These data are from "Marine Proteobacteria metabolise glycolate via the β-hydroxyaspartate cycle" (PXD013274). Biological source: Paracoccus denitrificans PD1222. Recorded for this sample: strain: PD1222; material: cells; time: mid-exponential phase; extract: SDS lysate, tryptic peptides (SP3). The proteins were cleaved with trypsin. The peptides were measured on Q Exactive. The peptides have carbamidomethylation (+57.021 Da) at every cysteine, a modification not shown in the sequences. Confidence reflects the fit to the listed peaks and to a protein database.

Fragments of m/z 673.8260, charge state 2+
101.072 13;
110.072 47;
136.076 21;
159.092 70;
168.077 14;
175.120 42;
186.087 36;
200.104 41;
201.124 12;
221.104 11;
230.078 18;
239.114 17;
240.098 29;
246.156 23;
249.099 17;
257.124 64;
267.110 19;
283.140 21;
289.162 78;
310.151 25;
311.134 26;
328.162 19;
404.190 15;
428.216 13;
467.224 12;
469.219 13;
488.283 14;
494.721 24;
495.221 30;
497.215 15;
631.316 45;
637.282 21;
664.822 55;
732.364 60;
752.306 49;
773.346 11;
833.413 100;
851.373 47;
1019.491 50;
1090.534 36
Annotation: 175.120 is y1 | 289.162 is y3 | 404.190 is y4 | 631.316 is y7 | 732.364 is y8 | 833.413 is y9 | 1019.491 is y10 | 1090.534 is y11 | 186.087 is b2 | 257.124 is b3 | 328.162 is b4 | 168.077 is b2-H2O | 239.114 is b3-H2O | 240.098 is b3-NH3 | 310.151 is b4-H2O | 311.134 is b4-NH3 | 497.215 is b5-NH3 | 101.072 is a1 | 664.822 is prec-H2O 2+ | 200.104 is int(GAA) | 230.078 is int(DGG) | 159.092 is Imm-W
Top hit: QGAAWTTGAVDGGR
P(correct): 0.99
Molecular formula: C56H87N19O20
Error: -0.0 ppm
Intensity explained: 68%
Bond coverage: 9 of 13
Protein match: Uncharacterized protein (Pden_2204, A1B452)
Measured neutral mass: 1345.637 Da
Order taken from the database: Q1-G2, G8-V10
Apparently also in the isolation window: LDEHVDMMAER [z=2] - 495.221 is b4 | 637.282 is y5 | 752.306 is y6 | 851.373 is y7